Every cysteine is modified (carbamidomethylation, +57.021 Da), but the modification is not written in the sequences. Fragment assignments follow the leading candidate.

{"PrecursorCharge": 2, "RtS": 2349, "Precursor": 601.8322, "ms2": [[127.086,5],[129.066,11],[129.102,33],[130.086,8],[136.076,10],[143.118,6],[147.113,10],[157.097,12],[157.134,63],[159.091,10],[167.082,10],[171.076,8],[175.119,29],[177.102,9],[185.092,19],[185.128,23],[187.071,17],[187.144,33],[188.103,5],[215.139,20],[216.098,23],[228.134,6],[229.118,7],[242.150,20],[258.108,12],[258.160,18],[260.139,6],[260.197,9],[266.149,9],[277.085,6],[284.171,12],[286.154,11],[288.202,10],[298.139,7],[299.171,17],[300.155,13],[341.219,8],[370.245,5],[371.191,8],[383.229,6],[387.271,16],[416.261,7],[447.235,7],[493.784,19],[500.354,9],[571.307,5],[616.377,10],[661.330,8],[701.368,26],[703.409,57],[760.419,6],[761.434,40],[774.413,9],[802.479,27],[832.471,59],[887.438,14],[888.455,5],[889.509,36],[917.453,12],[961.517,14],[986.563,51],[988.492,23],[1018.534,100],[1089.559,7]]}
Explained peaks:
m/z 175.119: y(1) +R
m/z 288.202: y(2) +L
m/z 387.271: y(3) +V
m/z 500.354: y(4) +I
m/z 761.434: y(6) +CT
m/z 832.471: y(7) +A
m/z 961.517: y(8) +E
m/z 1018.534: y(9) +G
m/z 185.128: b(2) +AL
m/z 242.150: b(3) +G
m/z 371.191: b(4) +E
m/z 370.245: y(3)-NH3
m/z 157.134: a(2)
m/z 258.108: int. GEA
m/z 300.155: int. LGE
Possible peptides:
* ALGEACTIVLR - 99%
Mass error: +0.8 ppm
Share of listed intensity explained: 38%
Bonds covered: 8 of 10
Source protein: T-complex protein 1 subunit beta (CCT2, P78371)
Residues: 366-376
Order not shown by the fragments: A1-L2, C6-T7

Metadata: The sample derives from Homo sapiens. Conditions of this sample: clinical group: histologically normal; time: adult; material: monocytes; extract: basic reversed-phase peptide fractionation; method: basic reversed-phase fractionation, LTQ Orbitrap Elite; fraction: 14. MS/MS fragmentation: HCD.